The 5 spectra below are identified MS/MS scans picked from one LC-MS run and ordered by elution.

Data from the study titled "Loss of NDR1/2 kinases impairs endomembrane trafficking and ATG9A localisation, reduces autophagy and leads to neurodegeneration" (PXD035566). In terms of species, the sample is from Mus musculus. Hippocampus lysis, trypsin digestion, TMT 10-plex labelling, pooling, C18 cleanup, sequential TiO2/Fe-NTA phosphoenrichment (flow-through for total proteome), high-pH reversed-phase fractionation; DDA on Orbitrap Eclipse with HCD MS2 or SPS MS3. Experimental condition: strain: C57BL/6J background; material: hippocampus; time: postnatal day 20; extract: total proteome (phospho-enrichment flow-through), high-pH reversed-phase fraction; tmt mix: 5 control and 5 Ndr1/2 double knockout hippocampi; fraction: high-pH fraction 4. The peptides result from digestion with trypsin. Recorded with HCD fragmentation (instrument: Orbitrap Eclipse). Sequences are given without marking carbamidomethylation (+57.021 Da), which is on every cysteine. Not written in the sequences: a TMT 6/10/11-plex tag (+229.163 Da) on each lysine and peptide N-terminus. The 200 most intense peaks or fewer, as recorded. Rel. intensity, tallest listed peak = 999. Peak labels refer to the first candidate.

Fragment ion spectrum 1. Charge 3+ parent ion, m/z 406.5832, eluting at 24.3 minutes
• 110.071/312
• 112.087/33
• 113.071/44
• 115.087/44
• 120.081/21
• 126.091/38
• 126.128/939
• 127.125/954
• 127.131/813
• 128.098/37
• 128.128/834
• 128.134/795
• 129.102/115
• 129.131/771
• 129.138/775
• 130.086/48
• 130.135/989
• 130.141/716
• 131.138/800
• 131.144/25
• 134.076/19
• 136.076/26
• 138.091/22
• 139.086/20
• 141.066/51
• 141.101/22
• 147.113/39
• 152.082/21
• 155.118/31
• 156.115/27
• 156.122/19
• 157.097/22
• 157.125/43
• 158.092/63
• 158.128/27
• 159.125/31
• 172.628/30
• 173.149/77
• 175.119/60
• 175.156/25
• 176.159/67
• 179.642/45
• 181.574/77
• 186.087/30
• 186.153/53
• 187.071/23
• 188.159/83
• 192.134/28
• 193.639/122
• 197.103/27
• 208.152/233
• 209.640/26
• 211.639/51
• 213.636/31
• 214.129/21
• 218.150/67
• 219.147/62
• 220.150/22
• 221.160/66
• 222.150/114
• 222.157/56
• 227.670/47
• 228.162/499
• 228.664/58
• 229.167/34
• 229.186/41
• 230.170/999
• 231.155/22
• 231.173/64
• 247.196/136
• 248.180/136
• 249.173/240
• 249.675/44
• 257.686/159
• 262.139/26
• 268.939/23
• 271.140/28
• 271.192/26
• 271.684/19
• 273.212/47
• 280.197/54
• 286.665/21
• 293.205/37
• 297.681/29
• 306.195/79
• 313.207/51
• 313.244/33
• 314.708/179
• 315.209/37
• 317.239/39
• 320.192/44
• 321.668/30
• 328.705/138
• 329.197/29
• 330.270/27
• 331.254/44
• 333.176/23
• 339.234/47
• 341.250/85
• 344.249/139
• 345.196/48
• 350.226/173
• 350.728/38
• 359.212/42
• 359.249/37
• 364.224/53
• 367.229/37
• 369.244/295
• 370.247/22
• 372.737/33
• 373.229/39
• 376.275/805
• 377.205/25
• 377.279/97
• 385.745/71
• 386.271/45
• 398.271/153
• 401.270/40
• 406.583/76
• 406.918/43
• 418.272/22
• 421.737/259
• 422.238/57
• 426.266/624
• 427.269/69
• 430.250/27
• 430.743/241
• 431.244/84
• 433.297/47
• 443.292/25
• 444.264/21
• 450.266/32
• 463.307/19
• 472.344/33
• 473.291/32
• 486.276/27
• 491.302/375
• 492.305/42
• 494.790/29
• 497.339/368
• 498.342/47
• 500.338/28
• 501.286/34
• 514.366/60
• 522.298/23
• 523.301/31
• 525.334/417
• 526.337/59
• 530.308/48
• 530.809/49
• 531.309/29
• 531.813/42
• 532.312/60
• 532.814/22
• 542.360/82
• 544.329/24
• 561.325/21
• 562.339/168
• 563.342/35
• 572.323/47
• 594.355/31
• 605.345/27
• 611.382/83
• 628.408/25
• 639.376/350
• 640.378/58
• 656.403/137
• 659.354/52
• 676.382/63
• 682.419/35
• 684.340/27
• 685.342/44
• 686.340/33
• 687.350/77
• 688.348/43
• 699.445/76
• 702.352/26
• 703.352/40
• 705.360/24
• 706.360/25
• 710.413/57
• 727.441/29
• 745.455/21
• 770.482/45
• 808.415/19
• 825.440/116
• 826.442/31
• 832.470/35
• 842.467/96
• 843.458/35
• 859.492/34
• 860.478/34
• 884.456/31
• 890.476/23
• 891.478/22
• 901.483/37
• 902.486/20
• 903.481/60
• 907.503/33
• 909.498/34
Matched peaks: y1+ +K = 376.28, y2+ +D = 491.30, y3+ +A = 562.34, y4+ +N = 676.38, y6+ +GV = 832.47, b1+ +R = 386.27, b1++ = 193.64, b2+ +G = 443.29, b2++ = 222.15, b3+ +V = 542.36, b3++ = 271.68, b4+ +N = 656.40, b4++ = 328.71, b5+ +A = 727.44, b5++ = 364.22, b6+ +D = 842.47, b6++ = 421.74, y1-NH3+ = 359.25, y2-H2O+ = 473.29, y3-H2O+ = 544.33, y4-NH3+ = 659.35, b2-NH3+ = 426.27, b2-NH3++ = 213.64, b3-NH3+ = 525.33, b4-NH3+ = 639.38, b4-NH3++ = 320.19, b5-NH3+ = 710.41, b6-NH3+ = 825.44, a3+ = 514.37, a4+ = 628.41, a5+ = 699.45, parent+++ = 406.58, internal GVN = 271.14, immonium R-NH3 = 112.09, tag ion = 230.17, tag reporter = 126.13, tag reporter = 127.13, tag reporter = 127.13, tag reporter = 128.13, tag reporter = 128.13, tag reporter = 129.13, tag reporter = 129.14, tag reporter = 130.14, tag reporter = 130.14, tag reporter = 131.14, tag reporter = 131.14, tag ion iso1 = 231.17, y1+ iso1 = 377.28, parent+++ iso1 = 406.92, b6++ iso1 = 422.24, b2-NH3+ iso1 = 427.27, y2+ iso1 = 492.31, b3-NH3+ iso1 = 526.34, y3+ iso1 = 563.34, b4-NH3+ iso1 = 640.38, b6-NH3+ iso1 = 826.44
Putative IDs:
1) RGVNADK (99%)
Precursor error: -1.3 ppm
Bonds covered: 6 of 6
Protein match: RNA 3'-terminal phosphate cyclase (RtcA, Q9D7H3)

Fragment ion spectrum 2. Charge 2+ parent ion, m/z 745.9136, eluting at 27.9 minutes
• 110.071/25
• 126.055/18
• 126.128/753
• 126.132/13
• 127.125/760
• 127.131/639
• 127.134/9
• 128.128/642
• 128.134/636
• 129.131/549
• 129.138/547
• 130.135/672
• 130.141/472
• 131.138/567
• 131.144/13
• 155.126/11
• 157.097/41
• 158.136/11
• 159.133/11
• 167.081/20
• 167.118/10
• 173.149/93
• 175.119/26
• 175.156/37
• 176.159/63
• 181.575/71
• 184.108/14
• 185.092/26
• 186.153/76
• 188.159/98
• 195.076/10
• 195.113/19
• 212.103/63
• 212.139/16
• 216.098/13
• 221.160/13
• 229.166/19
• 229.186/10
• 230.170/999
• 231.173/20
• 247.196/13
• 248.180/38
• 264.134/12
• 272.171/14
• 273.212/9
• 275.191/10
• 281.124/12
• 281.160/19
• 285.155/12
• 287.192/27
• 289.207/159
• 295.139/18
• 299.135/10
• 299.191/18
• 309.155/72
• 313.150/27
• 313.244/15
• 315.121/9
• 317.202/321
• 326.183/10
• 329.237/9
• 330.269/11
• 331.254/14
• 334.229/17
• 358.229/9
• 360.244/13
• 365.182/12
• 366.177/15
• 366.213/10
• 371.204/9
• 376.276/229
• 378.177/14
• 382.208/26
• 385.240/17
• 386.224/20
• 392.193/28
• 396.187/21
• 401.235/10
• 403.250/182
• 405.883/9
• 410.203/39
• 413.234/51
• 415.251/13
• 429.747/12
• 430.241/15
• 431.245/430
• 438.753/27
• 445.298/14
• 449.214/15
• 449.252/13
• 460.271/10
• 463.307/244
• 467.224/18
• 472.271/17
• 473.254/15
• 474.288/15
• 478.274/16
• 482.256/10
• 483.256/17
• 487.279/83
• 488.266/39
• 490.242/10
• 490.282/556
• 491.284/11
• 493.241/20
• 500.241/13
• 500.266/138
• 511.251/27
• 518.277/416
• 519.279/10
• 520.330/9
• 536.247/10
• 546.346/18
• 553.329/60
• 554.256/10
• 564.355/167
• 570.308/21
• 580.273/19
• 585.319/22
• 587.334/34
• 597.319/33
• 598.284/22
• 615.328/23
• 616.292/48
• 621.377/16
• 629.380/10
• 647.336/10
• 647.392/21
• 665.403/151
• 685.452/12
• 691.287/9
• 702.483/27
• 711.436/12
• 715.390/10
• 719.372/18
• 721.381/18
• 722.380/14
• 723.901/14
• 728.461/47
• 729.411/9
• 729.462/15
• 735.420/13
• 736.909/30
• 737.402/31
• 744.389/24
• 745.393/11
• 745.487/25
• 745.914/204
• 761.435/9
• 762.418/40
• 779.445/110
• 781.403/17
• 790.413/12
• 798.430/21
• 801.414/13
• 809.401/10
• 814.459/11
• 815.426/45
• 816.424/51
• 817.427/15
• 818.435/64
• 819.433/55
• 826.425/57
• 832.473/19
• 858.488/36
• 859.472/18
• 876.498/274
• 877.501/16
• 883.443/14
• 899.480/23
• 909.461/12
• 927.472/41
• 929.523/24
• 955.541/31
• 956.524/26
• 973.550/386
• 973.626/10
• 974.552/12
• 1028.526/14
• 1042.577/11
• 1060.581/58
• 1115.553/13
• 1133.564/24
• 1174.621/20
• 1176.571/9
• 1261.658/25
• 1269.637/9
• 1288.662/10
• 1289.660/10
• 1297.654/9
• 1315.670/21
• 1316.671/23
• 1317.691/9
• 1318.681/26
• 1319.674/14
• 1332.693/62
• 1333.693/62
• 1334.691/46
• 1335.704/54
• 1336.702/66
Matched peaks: y1+ +K = 376.28, y2+ +S = 463.31, y3+ +T = 564.36, y4+ +T = 665.40, y5+ +N = 779.45, y6+ +P = 876.50, y6++ = 438.75, y7+ +P = 973.55, y7++ = 487.28, y8+ +S = 1060.58, y9+ +N = 1174.62, b1+ +S = 317.20, b2+ +N = 431.25, b3+ +S = 518.28, b4+ +P = 615.33, b6+ +PN = 826.43, b7+ +T = 927.47, b8+ +T = 1028.53, b9+ +S = 1115.55, y2-H2O+ = 445.30, y3-H2O+ = 546.35, y4-H2O+ = 647.39, y5-H2O+ = 761.44, y5-NH3+ = 762.42, y6-H2O+ = 858.49, y6-NH3+ = 859.47, y6-H2O++ = 429.75, y6-NH3++ = 430.24, y7-H2O+ = 955.54, y7-NH3+ = 956.52, y7-H2O++ = 478.27, y8-H2O+ = 1042.58, b2-H2O+ = 413.23, b3-H2O+ = 500.27, b4-H2O+ = 597.32, b6-NH3+ = 809.40, b7-H2O+ = 909.46, a1+ = 289.21, a2+ = 403.25, a3+ = 490.28, a4+ = 587.33, a6+ = 798.43, a7+ = 899.48, parent-H2O++ = 736.91, parent-NH3++ = 737.40, parent++ = 745.91, internal SP-CO = 157.10, internal SP-H2O = 167.08, internal PP-CO = 167.12, internal PN-CO = 184.11, internal SP = 185.09, internal PP = 195.11, internal PN = 212.10, internal NT = 216.10, internal NSP-H2O = 281.12, internal PNT-H2O = 295.14, internal NSP = 299.14, internal PPN = 309.16, internal PNT = 313.15, internal NSPP = 396.19, internal PPNT = 410.20, internal PPNTT = 511.25, internal PPNTTS = 598.28, tag ion = 230.17, tag reporter = 126.13, tag reporter = 126.13, tag reporter = 127.13, tag reporter = 127.13, tag reporter = 127.13, tag reporter = 128.13, tag reporter = 128.13, tag reporter = 129.13, tag reporter = 129.14, tag reporter = 130.14, tag reporter = 130.14, tag reporter = 131.14, tag reporter = 131.14, tag ion iso1 = 231.17, a3+ iso1 = 491.28, b3+ iso1 = 519.28, y6+ iso1 = 877.50, y7+ iso1 = 974.55
Putative IDs:
1) SNSPPNTTSK (99%)
Precursor error: -1.1 ppm
Bonds covered: 9 of 9
Protein match: Phosphatidylinositol 3,4,5-trisphosphate-dependent Rac exchanger 2 protein (Prex2, Q3LAC4)

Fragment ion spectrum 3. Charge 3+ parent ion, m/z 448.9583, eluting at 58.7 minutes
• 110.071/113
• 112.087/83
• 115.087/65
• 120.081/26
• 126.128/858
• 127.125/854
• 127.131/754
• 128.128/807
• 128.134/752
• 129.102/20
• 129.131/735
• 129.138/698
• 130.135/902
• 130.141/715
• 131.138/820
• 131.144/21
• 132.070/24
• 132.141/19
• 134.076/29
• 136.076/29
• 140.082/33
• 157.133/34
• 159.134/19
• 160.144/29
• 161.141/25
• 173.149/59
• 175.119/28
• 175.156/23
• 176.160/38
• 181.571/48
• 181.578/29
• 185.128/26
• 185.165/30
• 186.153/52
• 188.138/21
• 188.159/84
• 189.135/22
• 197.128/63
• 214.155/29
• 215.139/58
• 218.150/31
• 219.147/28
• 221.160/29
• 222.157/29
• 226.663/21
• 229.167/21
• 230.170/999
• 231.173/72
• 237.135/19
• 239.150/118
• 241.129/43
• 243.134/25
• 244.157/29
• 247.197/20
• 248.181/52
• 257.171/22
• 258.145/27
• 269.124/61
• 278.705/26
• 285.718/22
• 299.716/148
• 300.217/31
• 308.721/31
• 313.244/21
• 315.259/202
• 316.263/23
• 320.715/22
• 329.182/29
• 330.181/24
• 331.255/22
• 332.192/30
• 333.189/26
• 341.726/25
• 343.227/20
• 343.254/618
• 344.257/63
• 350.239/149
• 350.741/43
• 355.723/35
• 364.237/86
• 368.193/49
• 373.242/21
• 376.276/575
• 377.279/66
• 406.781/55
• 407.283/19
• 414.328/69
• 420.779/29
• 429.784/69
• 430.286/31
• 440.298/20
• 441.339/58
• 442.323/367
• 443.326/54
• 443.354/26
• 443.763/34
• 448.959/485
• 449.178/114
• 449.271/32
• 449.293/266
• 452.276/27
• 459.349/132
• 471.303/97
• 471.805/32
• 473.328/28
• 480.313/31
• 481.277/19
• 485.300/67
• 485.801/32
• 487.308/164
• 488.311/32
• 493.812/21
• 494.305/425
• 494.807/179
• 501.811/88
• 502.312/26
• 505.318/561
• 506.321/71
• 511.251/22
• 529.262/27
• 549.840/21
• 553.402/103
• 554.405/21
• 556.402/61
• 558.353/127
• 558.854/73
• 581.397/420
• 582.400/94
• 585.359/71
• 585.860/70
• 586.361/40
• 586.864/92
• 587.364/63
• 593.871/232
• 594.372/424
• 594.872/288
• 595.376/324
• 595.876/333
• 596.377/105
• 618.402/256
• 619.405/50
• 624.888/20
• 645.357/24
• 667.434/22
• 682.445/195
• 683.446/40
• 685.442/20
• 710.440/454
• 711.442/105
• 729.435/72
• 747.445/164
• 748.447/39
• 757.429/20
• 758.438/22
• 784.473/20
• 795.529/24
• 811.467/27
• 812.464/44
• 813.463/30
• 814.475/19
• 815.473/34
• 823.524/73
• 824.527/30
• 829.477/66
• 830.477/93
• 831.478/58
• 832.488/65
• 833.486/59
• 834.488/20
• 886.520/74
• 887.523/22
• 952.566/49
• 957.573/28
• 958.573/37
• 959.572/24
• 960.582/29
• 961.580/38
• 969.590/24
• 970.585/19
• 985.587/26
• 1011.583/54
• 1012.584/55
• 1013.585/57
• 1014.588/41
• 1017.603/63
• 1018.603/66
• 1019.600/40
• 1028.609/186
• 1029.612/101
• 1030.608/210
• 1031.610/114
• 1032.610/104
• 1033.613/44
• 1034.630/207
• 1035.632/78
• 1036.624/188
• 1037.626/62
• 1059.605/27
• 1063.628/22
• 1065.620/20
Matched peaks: y1+ +K = 376.28, y2+ +E = 505.32, y3+ +L = 618.40, y4+ +E = 747.45, y5++ +R = 452.28, y6++ +V = 501.81, b1+ +L = 343.25, b2+ +V = 442.32, b3++ +R = 299.72, b4++ +E = 364.24, b5++ +L = 420.78, b6+ +E = 969.59, b6++ = 485.30, y2-H2O+ = 487.31, y2-H2O++ = 244.16, y4-H2O+ = 729.44, y5-NH3+ = 886.52, y5-NH3++ = 443.76, y6-NH3+ = 985.59, b3-NH3+ = 581.40, b4-NH3+ = 710.44, b4-NH3++ = 355.72, b5-NH3+ = 823.52, b6-NH3+ = 952.57, a1+ = 315.26, a2+ = 414.33, parent+++ = 448.96, internal EL-CO = 215.14, internal EL = 243.13, immonium R-NH3 = 112.09, tag ion = 230.17, tag reporter = 126.13, tag reporter = 127.13, tag reporter = 127.13, tag reporter = 128.13, tag reporter = 128.13, tag reporter = 129.13, tag reporter = 129.14, tag reporter = 130.14, tag reporter = 130.14, tag reporter = 131.14, tag reporter = 131.14, tag reporter iso1 = 132.14, tag ion iso1 = 231.17, b3++ iso1 = 300.22, a1+ iso1 = 316.26, b1+ iso1 = 344.26, y1+ iso1 = 377.28, b2+ iso1 = 443.33, parent+++ iso1 = 449.29, b6++ iso1 = 485.80, y2-H2O+ iso1 = 488.31, y6++ iso1 = 502.31, y2+ iso1 = 506.32, b3-NH3+ iso1 = 582.40, y3+ iso1 = 619.41, b4-NH3+ iso1 = 711.44, y4+ iso1 = 748.45, b5-NH3+ iso1 = 824.53, y5-NH3+ iso1 = 887.52, b6+ iso1 = 970.59
Putative IDs:
1) LVRELEK (99%)
Precursor error: -0.9 ppm
Bonds covered: 6 of 6

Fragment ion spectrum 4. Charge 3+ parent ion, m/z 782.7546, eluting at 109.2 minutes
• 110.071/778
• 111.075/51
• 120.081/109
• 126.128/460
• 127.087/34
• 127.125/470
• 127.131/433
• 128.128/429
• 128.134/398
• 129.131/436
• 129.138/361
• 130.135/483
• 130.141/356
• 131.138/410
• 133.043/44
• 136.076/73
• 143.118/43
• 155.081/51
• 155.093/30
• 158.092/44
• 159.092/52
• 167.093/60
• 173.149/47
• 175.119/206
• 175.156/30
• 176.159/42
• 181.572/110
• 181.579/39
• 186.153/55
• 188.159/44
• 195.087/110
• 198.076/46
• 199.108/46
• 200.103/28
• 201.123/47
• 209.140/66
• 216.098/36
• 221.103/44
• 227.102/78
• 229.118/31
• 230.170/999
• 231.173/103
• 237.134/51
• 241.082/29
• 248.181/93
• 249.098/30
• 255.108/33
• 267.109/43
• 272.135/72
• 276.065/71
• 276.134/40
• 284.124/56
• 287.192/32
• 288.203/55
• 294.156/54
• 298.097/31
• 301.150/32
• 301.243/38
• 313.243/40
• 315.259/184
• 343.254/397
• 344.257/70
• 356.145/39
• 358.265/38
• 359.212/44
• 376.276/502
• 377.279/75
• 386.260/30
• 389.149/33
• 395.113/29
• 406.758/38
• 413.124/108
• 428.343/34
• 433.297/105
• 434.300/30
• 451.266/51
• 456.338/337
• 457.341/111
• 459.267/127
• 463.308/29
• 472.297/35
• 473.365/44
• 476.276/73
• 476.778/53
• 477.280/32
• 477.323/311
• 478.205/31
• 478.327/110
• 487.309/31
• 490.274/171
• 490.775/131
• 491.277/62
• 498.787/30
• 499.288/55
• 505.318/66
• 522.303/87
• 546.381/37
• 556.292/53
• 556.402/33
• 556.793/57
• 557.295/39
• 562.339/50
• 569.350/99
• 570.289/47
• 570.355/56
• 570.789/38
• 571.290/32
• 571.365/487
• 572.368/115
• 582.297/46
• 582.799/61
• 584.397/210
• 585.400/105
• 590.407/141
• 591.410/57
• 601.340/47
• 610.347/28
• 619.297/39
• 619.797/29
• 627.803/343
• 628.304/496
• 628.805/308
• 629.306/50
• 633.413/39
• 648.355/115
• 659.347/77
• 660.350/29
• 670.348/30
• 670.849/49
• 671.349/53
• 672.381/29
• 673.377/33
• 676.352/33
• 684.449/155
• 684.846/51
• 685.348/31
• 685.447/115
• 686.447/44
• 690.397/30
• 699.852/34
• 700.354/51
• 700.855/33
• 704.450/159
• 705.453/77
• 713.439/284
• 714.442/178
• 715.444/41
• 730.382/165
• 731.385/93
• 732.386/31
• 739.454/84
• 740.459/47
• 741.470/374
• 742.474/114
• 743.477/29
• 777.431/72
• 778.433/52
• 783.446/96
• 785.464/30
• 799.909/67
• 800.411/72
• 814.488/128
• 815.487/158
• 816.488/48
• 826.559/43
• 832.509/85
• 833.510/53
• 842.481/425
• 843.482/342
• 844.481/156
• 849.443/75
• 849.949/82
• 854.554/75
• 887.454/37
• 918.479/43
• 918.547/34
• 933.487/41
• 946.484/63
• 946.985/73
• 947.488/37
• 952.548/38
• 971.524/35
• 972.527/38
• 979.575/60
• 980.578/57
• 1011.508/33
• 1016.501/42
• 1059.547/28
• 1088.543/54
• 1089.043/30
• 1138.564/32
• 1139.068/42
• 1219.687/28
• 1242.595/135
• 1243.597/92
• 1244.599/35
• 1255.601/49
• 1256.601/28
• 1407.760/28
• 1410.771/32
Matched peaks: y1+ +K = 376.28, y2+ +T = 477.32, y3+ +L = 590.41, y4+ +N = 704.45, y5+ +Q = 832.51, y6+ +F = 979.58, b1+ +L = 343.25, b2+ +L = 456.34, b3+ +Q = 584.40, b4+ +E = 713.44, b5+ +E = 842.48, b6++ +H = 490.27, b7++ +C = 570.29, b8++ +D = 627.80, y1-H2O+ = 358.27, y3-NH3++ = 287.19, y5-NH3+ = 815.49, a1+ = 315.26, a2+ = 428.34, a3+ = 556.40, a4+ = 685.45, a5+ = 814.49, internal CDI = 389.15, internal HCD = 413.12, immonium H = 110.07, immonium F = 120.08, immonium C(cam) = 133.04, tag ion = 230.17, tag reporter = 126.13, tag reporter = 127.13, tag reporter = 127.13, tag reporter = 128.13, tag reporter = 128.13, tag reporter = 129.13, tag reporter = 129.14, tag reporter = 130.14, tag reporter = 130.14, tag reporter = 131.14, immonium H iso1 = 111.08, tag ion iso1 = 231.17, b1+ iso1 = 344.26, y1+ iso1 = 377.28, b2+ iso1 = 457.34, y2+ iso1 = 478.33, b6++ iso1 = 490.78, b6++ iso2 = 491.28, b7++ iso1 = 570.79, b7++ iso2 = 571.29, b3+ iso1 = 585.40, y3+ iso1 = 591.41, b8++ iso1 = 628.30, b8++ iso2 = 628.81, b8++ iso3 = 629.31, a4+ iso1 = 686.45, y4+ iso1 = 705.45, b4+ iso1 = 714.44, b4+ iso2 = 715.44, y5-NH3+ iso1 = 816.49, y5+ iso1 = 833.51, b5+ iso1 = 843.48, b5+ iso2 = 844.48, y6+ iso1 = 980.58
Putative IDs:
1) LLQEEHCDIFQNLTK (99%)
Precursor error: -1.5 ppm
Bonds covered: 14 of 14
Protein match: Phosphodiesterase (Pde4b, B1AWC9)

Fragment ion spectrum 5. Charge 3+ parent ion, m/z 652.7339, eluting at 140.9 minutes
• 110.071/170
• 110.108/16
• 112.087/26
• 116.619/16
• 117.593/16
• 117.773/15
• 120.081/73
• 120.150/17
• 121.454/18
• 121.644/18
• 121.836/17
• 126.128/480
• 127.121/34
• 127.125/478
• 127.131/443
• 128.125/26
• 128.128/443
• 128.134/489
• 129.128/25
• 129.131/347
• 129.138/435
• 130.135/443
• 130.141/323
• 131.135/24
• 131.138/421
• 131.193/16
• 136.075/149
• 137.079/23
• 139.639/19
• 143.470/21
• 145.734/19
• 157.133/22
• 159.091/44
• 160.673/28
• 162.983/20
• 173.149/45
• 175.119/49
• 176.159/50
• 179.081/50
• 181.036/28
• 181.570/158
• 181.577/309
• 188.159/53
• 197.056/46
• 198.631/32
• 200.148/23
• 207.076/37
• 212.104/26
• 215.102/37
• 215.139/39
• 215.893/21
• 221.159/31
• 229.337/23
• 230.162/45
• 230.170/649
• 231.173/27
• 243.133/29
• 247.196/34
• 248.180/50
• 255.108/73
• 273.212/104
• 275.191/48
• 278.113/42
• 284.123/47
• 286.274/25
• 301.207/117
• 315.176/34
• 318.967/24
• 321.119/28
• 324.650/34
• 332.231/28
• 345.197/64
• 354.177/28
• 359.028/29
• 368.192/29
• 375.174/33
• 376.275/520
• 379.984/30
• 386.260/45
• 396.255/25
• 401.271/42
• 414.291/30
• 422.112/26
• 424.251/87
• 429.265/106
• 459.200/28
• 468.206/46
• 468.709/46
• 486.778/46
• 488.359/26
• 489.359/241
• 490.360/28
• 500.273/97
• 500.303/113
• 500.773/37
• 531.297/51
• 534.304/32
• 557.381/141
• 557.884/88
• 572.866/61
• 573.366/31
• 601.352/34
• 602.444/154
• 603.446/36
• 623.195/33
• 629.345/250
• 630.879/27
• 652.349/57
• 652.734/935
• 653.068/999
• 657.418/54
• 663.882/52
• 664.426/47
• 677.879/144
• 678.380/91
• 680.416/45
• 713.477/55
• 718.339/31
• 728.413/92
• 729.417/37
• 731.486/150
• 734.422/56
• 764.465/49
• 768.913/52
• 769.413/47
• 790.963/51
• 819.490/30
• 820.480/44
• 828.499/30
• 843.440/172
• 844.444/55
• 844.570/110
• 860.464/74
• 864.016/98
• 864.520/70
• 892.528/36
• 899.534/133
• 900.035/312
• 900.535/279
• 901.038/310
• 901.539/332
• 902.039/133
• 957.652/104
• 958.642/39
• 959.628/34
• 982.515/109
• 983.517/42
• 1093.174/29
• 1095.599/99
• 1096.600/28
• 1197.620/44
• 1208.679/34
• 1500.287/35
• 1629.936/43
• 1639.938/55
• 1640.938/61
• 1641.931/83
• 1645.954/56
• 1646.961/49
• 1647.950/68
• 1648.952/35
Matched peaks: y1+ +K = 376.28, y2+ +L = 489.36, y3+ +I = 602.44, y4+ +E = 731.49, y5+ +L = 844.57, y6+ +L = 957.65, y7++ +R = 557.38, y9++ +VD = 664.43, y11++ +AE = 764.47, y12++ +Q = 828.50, b1+ +A = 301.21, b2+ +Q = 429.27, b3+ +A = 500.30, b4+ +E = 629.35, b5+ +V = 728.41, b6+ +D = 843.44, b7++ +R = 500.27, b10++ +LLE = 677.88, b11++ +I = 734.42, b12++ +L = 790.96, y4-H2O+ = 713.48, y12-H2O++ = 819.49, b7-NH3+ = 982.52, b8-NH3+ = 1095.60, b9-NH3+ = 1208.68, a1+ = 273.21, a2+ = 401.27, a4+ = 601.35, parent+++ = 652.73, internal VD = 215.10, internal LE-CO = 215.14, internal LE = 243.13, immonium R-NH3 = 112.09, tag ion = 230.17, tag reporter = 126.13, tag reporter = 127.12, tag reporter = 127.13, tag reporter = 127.13, tag reporter = 128.13, tag reporter = 128.13, tag reporter = 128.13, tag reporter = 129.13, tag reporter = 129.13, tag reporter = 129.14, tag reporter = 130.14, tag reporter = 130.14, tag reporter = 131.14, tag reporter = 131.14, tag ion iso1 = 231.17, y2+ iso1 = 490.36, b7++ iso1 = 500.77, y7++ iso1 = 557.88, y3+ iso1 = 603.45, parent+++ iso1 = 653.07, b10++ iso1 = 678.38, b5+ iso1 = 729.42, b6+ iso1 = 844.44, b7-NH3+ iso1 = 983.52, b8-NH3+ iso1 = 1096.60
Putative IDs:
1) AQAEVDRLLEILK (99%)
Precursor error: -1.1 ppm
Bonds covered: 12 of 12
Protein match: ERC protein 2 (Erc2, Q6PH08)